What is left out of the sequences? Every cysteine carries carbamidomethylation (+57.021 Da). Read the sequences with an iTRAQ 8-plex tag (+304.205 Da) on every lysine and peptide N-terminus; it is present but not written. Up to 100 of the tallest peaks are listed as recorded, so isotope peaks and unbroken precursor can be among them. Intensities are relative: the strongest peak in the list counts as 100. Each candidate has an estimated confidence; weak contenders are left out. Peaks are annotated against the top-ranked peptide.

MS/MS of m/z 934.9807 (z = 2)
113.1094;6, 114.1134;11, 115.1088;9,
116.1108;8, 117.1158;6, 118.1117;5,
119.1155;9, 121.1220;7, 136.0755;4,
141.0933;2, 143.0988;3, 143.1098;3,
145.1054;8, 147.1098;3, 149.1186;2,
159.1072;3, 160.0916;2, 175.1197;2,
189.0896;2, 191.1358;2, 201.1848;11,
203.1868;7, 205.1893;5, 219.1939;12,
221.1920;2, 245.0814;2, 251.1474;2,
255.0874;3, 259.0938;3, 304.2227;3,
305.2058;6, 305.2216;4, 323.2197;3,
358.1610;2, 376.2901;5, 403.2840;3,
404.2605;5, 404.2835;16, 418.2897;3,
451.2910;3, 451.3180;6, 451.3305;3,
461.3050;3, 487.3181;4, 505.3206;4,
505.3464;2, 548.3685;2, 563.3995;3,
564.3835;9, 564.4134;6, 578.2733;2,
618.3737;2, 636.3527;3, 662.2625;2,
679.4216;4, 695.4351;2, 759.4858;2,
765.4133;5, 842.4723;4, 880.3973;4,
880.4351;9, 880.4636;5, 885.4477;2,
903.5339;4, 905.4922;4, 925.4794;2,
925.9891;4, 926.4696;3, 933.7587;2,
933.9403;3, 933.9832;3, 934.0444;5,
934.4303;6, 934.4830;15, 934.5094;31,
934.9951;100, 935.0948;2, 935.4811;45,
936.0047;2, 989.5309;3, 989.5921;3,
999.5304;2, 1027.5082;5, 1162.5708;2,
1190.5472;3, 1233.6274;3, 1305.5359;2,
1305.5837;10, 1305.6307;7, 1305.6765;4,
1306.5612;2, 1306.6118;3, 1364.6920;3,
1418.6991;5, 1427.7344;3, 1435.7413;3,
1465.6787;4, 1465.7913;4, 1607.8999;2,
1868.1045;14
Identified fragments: 451.3180 (y1 +K); 564.4134 (y2 +I); 679.4216 (y3 +D); 842.4723 (y4 +Y); 989.5309 (y5 +F); 1233.6274 (y7 +ED); 1364.6920 (y8 +M); 1465.6787 (y9 +T); 404.2835 (b1 +V); 505.3206 (b2 +T); 636.3527 (b3 +M); 765.4133 (b4 +E); 880.4351 (b5 +D); 1027.5082 (b6 +F); 1190.5472 (b7 +Y); 1305.5837 (b8 +D); 1418.6991 (b9 +I); 487.3181 (b2-18); 618.3737 (b3-18); 376.2901 (a1); 1162.5708 (a7); 925.9891 (parent-18^2); 926.4696 (parent-17^2); 934.9951 (parent^2); 136.0755 (immonium Y); 113.1094 (reporter ion); 114.1134 (reporter ion); 115.1088 (reporter ion); 116.1108 (reporter ion); 117.1158 (reporter ion); 118.1117 (reporter ion); 119.1155 (reporter ion); 121.1220 (reporter ion); 935.4811 (parent^2 iso1)
Interpretation: VTMEDFYDIK
P(correct): 99%
Other possibilities: none
Elemental formula: C71[13C]14H133N17[15N]2O25S
Calculated mass: 1867.9851 Da
Bond coverage: 9 of 9
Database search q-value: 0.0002
Protein match: protein-serine/threonine phosphatase (Ahy_B06g085249, A0A444YTZ2)
Position in protein: 101-110
Protein's organism: Arachis hypogaea
Observed mass: 1867.947 Da
Order taken from the database: none

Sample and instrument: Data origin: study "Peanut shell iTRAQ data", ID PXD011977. Sample organism: Arachis hypogaea. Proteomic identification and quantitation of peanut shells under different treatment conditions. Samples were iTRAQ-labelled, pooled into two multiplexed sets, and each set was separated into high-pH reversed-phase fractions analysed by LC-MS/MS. Sample conditions: run type: fraction series; material: shell; extract: high-pH reversed-phase peptide fraction; itraq channels: mixed treatment conditions. The digestion used trypsin. The data come from TripleTOF 5600.